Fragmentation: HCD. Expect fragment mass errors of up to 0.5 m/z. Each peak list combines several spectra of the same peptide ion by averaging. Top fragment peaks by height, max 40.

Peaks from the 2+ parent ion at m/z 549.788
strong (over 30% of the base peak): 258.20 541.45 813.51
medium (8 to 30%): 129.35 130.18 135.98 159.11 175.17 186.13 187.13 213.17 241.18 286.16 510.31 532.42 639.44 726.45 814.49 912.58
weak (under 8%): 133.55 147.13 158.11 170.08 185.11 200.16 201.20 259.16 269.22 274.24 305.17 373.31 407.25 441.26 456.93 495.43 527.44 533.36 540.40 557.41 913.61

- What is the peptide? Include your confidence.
  WVSSEHVVR 99%

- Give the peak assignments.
  175.17 -> y1, 274.24 -> y2, 510.31 -> y4, 639.44 -> y5, 726.45 -> y6, 813.51 -> y7, 407.25 -> y7 2+, 912.58 -> y8, 456.93 -> y8 2+, 286.16 -> b2, 158.11 -> y1-NH3, 269.22 -> b2-NH3, 258.20 -> a2, 814.49 -> y7 isotope, 913.61 -> y8 isotope

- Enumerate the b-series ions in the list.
  b2.

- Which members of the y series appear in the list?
  y1, y2, y4, y5, y6, y7 and y8.

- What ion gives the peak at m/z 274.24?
  The m/z 274.24 peak is y2, meaning the last 2 residues (VR), charge 1+.